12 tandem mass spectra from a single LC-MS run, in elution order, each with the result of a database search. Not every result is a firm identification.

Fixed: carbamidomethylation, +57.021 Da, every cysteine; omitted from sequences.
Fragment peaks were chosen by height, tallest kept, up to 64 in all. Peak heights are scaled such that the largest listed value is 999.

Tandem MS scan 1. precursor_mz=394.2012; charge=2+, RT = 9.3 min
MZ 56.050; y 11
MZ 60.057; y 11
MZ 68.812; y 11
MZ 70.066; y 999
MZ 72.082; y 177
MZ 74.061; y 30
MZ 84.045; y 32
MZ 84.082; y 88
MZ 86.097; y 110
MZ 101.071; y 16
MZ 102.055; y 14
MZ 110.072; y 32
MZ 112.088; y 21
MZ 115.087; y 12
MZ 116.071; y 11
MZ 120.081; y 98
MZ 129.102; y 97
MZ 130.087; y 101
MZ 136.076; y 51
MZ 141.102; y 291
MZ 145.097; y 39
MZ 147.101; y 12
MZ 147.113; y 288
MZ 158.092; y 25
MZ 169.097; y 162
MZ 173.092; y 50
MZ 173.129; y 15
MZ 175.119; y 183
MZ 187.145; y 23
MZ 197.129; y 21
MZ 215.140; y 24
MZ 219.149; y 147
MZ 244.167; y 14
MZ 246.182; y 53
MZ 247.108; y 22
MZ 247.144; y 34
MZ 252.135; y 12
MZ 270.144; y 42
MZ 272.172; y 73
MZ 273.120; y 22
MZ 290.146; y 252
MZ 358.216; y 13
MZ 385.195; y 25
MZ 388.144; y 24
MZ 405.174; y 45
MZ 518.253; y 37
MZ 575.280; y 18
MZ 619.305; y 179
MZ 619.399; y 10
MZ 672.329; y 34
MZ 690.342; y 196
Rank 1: PATIDDR
Assignment confidence: 90%
Also possible: nothing close
Elemental formula: C32H54N10O13
Explained peaks:
70.07,Imm-P
74.06,Imm-T
86.10,Imm-L/I
112.09,Imm-R-NH3
141.10,a2+
145.10,internal AT-CO
158.09,y1-NH3+
169.10,b2+
173.09,internal AT
175.12,y1+
187.15,internal TI-CO
197.13,internal TI-H2O
215.14,internal TI
252.14,b3-H2O+
270.14,b3+
273.12,y2-NH3+
290.15,y2+
385.20,p-H2O++
388.14,y3-NH3+
405.17,y3+
518.25,y4+
619.31,y5+
672.33,y6-H2O+
690.34,y6+

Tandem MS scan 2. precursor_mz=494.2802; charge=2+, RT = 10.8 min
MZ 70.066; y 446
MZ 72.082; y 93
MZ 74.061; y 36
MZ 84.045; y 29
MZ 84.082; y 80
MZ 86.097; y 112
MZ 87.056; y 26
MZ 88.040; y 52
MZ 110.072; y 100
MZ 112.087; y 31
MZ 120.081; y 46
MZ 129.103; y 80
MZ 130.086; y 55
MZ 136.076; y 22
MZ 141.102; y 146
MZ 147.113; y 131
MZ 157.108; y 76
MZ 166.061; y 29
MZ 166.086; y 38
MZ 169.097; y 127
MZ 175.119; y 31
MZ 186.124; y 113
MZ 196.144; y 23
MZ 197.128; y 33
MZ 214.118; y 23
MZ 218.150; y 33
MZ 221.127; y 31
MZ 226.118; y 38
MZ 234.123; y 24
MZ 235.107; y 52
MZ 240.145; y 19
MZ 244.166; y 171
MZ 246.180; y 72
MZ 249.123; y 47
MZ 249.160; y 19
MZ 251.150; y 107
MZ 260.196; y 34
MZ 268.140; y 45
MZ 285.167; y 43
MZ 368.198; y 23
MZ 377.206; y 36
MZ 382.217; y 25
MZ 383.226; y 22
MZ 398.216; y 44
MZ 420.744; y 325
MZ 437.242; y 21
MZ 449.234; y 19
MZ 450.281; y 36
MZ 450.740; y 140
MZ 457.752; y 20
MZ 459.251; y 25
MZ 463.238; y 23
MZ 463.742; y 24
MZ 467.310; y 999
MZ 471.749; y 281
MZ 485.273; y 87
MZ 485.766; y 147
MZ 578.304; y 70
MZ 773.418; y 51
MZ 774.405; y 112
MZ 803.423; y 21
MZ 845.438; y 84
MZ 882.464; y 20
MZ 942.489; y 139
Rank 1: unassigned

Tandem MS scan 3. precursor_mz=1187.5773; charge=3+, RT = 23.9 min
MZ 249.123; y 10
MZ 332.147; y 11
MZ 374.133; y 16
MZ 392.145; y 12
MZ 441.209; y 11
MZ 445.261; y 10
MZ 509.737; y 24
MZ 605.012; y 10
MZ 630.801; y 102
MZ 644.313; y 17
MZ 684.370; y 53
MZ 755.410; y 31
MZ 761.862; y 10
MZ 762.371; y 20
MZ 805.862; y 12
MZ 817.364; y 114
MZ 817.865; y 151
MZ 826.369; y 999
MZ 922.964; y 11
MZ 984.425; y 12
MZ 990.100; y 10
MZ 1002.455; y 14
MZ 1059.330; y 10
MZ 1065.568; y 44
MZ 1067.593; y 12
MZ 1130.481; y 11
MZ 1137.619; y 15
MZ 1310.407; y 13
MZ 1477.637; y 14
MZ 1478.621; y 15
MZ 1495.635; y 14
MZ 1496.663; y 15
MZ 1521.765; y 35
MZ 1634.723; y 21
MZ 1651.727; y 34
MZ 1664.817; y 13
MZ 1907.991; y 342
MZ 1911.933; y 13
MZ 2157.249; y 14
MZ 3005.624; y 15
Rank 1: no peptide assigned

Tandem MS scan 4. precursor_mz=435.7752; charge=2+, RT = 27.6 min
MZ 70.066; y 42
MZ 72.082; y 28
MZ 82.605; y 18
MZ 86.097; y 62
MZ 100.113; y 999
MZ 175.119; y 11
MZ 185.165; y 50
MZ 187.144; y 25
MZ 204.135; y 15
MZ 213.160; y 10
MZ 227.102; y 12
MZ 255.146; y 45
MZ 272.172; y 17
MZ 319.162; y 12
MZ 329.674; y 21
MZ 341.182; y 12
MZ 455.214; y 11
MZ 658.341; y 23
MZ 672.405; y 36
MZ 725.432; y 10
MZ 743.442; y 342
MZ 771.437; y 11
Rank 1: unknown

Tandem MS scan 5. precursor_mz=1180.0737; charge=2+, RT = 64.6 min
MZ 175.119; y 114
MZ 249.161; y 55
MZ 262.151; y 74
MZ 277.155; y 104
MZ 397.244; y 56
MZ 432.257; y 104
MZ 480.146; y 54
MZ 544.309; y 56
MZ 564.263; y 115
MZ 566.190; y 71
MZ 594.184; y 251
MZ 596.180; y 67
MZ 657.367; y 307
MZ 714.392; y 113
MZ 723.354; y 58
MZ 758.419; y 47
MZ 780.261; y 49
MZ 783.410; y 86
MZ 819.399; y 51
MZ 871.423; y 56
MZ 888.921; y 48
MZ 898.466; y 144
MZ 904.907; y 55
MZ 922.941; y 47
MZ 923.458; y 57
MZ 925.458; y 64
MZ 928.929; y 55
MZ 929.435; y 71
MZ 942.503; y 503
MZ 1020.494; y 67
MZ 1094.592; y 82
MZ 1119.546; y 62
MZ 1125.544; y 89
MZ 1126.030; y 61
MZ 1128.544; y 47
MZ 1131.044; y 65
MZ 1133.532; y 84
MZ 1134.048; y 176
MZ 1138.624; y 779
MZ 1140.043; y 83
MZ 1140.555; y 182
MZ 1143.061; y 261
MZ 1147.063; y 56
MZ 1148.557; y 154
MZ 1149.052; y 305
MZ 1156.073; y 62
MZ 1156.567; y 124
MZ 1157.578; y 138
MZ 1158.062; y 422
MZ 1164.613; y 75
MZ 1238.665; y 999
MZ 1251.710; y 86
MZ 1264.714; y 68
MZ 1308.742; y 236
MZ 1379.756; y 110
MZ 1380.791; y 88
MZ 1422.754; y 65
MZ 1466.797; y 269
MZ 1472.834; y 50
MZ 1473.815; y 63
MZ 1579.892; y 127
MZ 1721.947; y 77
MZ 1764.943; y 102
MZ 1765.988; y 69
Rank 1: unidentified

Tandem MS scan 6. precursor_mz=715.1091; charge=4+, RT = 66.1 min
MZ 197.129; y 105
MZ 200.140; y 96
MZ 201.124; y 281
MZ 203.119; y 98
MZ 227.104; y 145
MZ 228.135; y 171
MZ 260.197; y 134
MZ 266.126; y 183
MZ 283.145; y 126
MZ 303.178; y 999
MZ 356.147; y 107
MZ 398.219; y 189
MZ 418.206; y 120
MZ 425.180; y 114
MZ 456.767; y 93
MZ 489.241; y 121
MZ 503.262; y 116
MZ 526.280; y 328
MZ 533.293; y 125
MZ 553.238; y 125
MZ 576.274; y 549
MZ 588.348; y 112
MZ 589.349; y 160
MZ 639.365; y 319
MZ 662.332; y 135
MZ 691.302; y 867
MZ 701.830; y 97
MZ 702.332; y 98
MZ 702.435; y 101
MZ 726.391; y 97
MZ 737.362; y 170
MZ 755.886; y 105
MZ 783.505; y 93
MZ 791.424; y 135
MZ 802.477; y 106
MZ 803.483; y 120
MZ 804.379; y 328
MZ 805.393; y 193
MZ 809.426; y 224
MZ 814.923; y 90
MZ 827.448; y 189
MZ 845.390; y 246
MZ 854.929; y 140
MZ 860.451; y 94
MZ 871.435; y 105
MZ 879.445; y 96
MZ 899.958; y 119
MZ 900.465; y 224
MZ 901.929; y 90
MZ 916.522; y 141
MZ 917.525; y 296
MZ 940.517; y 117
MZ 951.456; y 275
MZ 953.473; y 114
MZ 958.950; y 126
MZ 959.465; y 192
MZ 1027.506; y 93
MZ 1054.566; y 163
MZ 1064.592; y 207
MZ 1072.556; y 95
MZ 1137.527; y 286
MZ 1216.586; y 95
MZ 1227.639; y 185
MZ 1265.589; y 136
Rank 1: unidentified

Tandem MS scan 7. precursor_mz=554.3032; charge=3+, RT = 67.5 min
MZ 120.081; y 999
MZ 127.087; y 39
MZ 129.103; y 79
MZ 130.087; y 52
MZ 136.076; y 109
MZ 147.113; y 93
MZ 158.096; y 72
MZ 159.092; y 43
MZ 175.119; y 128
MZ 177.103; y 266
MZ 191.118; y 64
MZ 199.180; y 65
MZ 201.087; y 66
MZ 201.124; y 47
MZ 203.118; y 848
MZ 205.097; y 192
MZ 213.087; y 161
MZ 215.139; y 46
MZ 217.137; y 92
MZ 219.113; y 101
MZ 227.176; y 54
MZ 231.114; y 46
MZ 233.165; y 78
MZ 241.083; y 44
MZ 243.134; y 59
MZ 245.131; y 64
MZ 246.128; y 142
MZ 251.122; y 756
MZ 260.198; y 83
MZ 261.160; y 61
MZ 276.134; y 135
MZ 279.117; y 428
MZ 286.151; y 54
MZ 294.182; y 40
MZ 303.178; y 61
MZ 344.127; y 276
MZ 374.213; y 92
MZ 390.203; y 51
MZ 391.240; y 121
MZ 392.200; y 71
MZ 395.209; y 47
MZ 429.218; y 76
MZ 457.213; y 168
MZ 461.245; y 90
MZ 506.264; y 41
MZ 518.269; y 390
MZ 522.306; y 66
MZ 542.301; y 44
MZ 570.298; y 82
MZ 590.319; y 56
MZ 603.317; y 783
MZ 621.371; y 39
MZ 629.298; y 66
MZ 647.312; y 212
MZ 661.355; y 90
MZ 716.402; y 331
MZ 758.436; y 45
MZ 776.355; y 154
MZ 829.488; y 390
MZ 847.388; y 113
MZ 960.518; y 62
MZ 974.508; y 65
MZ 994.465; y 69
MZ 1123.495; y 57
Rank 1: unknown
Some peaks fit a peptide that may have been co-isolated: FMILPDMLK, charge 2, m/z 554.30; its peaks: y1+ 147.11, y2+ 260.20, b2+ 279.12, y3+ 391.24, b3+ 392.20, y4+ 506.26, y5+ 603.32, y6+ 716.40, y7+ 829.49

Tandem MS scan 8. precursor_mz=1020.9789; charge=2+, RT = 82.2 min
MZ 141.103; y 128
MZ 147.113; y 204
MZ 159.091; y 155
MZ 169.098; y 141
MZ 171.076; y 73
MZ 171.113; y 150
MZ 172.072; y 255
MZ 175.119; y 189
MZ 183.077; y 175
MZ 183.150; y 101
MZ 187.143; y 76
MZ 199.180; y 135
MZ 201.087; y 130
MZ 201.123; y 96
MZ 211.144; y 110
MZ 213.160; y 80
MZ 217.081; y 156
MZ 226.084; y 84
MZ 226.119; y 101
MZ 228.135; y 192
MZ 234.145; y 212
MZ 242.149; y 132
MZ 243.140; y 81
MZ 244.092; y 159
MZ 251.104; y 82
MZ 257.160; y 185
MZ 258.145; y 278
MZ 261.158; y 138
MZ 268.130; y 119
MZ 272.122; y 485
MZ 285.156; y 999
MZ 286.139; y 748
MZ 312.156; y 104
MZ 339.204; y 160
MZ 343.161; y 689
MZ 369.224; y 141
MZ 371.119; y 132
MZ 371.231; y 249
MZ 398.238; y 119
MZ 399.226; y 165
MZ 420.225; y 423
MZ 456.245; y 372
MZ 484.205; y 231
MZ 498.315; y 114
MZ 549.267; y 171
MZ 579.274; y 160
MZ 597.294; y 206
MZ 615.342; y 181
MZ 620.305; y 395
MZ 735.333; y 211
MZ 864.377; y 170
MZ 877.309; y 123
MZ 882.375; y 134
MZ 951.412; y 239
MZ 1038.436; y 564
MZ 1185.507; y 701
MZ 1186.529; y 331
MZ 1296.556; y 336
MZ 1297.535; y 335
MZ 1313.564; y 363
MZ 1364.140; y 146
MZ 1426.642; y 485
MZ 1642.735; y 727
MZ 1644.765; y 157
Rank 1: no reliable match

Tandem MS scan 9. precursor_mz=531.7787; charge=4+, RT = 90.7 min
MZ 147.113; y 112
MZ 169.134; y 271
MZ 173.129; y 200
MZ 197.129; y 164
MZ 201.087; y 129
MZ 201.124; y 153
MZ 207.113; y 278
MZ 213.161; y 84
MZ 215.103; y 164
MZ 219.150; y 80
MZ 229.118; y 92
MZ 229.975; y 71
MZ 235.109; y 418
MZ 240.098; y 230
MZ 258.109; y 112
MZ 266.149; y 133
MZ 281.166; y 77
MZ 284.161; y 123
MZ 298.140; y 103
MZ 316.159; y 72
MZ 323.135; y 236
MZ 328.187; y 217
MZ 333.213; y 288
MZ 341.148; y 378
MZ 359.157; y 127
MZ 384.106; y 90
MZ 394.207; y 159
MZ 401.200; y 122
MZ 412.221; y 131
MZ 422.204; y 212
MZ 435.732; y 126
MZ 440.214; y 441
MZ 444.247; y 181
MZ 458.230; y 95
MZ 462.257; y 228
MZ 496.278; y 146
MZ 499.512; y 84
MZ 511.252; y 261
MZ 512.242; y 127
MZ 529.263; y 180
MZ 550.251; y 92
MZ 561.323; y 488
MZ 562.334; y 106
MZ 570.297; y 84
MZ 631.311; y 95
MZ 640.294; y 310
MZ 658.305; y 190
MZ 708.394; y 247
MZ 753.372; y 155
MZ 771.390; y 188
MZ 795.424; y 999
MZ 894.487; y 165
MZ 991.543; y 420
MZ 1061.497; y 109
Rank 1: none found

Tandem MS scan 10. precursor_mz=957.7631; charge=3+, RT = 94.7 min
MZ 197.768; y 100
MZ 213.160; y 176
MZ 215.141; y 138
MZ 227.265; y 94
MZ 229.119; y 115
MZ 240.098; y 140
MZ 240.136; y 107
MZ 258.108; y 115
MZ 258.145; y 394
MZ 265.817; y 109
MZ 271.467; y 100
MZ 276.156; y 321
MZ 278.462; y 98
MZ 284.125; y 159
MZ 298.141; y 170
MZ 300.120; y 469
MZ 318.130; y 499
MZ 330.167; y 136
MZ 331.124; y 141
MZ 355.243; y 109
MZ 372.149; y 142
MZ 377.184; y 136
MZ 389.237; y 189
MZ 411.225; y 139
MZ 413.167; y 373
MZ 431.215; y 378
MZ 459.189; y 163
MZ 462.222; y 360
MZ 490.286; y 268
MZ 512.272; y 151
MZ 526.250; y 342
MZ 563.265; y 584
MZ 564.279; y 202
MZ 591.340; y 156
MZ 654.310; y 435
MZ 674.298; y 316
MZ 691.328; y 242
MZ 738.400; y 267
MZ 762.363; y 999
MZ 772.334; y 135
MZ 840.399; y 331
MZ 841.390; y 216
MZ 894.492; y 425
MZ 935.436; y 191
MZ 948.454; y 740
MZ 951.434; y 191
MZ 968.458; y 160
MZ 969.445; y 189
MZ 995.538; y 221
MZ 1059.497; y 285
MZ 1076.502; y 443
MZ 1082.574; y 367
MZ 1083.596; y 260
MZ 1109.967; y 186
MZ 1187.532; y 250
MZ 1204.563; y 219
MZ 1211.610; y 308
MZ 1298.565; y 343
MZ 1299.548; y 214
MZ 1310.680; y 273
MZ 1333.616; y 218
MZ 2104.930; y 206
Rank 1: none found
Some peaks fit a peptide that may have been co-isolated: DPAEIQWGASGADYVVESTGVFTTIEK, charge 3, m/z 957.47; its peaks: y2+ 276.16, b3+ 284.13, y3+ 389.24, b4+ 413.17, y4+ 490.29, b5+ 526.25, b6+ 654.31, y6+ 738.40, y8+ 894.49, y9+ 995.54, y10+ 1082.57, y11+ 1211.61, b13+ 1298.57, y12+ 1310.68

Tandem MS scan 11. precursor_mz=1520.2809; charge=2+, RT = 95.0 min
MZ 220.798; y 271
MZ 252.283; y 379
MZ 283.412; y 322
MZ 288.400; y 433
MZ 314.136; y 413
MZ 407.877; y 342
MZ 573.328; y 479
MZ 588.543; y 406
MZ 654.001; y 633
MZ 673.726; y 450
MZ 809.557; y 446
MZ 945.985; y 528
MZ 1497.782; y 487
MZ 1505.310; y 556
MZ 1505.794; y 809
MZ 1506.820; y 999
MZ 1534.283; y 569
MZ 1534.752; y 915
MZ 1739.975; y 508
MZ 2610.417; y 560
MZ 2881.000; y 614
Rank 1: DTVVVRTYVEDQEFHISSFEERLIK
Assignment confidence: 40%
Also possible: another sequence or form (60%)
Explained peaks:
1505.79,y12+
1534.75,b13+

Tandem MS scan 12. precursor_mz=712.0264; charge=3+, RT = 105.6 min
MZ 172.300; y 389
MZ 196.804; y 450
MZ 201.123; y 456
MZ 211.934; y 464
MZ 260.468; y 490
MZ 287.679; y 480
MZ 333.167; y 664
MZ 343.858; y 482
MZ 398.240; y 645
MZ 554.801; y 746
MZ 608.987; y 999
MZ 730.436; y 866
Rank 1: VTFALPDDAETEDTGVLNVK
Assignment confidence: 40%
Also possible: another sequence or form (60%)
Explained peaks:
201.12,b2+
730.44,y7+

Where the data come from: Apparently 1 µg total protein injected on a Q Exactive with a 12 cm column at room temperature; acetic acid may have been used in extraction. Digestion of the proteins employed trypsin. The data were collected using HCD fragmentation.